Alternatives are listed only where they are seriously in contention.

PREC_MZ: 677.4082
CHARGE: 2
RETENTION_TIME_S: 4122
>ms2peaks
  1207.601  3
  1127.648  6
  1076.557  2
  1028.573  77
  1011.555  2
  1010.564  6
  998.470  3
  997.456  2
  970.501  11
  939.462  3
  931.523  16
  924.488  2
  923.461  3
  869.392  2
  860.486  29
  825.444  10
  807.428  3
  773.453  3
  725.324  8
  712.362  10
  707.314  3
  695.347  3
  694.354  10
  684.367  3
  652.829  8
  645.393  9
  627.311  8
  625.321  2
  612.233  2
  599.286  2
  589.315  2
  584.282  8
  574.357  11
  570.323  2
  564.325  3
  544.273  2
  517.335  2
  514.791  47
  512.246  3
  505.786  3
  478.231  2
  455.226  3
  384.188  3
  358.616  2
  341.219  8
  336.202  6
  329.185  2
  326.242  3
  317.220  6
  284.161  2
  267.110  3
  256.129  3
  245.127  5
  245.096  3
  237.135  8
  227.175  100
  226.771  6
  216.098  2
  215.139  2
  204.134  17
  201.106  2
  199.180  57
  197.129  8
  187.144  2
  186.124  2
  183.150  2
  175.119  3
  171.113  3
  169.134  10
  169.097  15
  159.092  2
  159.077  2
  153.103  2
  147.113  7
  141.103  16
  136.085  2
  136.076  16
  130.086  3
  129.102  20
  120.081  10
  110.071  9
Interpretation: LLVPASQAGSLIGK (prob. 0.99)
Modified residues: none | Monoisotopic mass: 1352.8028 Da | Matched intensity: 70% | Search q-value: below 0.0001 | Order not fixed by the main ion series: S10-L11
Assignments:
y1: 147.113
y2: 204.134
y3: 317.220
y5: 517.335
y6: 574.357
y7: 645.393
y8: 773.453
y9: 860.486
y10: 931.523
y11: 1028.573
y11++: 514.791
y12: 1127.648
y12++: 564.325
b2: 227.175
b3: 326.242
y1-H2O: 129.102
y1-NH3: 130.086
y2-H2O: 186.124
y11-H2O: 1010.564
y11-NH3: 1011.555
y11-H2O++: 505.786
a2: 199.180
internal-PA-CO: 141.103
internal-AS: 159.077
internal-PA: 169.097
internal-VP-CO: 169.134
internal-IG: 171.113
internal-VP: 197.129
internal-SQ: 216.098
internal-PAS: 256.129
internal-AGSL: 329.185
internal-PASQ: 384.188
internal-PASQA: 455.226
internal-PASQAG: 512.246

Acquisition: Taxon: Solanum lycopersicum. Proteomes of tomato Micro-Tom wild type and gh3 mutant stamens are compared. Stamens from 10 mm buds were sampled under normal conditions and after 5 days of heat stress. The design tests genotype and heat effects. Experimental condition: strain: Micro-Tom; material: stamens from 10 mm floral buds. Protein cleavage by trypsin. Instrument for these spectra: Q Exactive.